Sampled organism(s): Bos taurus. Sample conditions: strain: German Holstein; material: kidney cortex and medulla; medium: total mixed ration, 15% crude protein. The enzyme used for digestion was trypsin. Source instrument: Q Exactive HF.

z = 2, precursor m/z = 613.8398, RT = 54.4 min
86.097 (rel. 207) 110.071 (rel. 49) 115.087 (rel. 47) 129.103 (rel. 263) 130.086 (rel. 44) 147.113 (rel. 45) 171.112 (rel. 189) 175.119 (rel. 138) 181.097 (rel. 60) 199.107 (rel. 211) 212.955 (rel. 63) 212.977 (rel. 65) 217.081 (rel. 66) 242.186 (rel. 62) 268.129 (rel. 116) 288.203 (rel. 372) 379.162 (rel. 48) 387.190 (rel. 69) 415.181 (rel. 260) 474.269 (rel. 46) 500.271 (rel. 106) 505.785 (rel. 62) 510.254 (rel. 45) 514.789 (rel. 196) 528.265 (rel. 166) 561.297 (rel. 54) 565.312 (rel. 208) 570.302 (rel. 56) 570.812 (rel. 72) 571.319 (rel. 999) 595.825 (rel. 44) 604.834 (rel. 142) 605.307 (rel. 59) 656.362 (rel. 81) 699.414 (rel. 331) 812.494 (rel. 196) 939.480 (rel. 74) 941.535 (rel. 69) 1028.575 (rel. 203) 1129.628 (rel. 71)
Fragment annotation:
mz,ion
175.119,y1
288.203,y2
474.269,y4
571.319,y5
699.414,y6
812.494,y7
941.535,y8
1028.575,y9
514.789,y9^2
1129.628,y10
565.312,y10^2
199.107,b2
415.181,b4
528.265,b5
656.362,b6
939.480,b9
505.785,y9-H2O^2
181.097,b2-H2O
268.129,b3-H2O
510.254,b5-H2O
171.112,a2
500.271,a5
604.834,prec-H2O^2
217.081,int SE
242.186,int LK
86.097,imm L/I
Best hit: PTSELKPGELR (secure, 99%)
Mods: none; Molecular formula: C53H91N15O18; Mass error: -1.3 ppm; Share of listed intensity explained: 83%; Bond coverage: 9 of 10; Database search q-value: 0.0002; Precursor neutral mass: 1225.665 Da; Residues the ladder does not order: G8-E9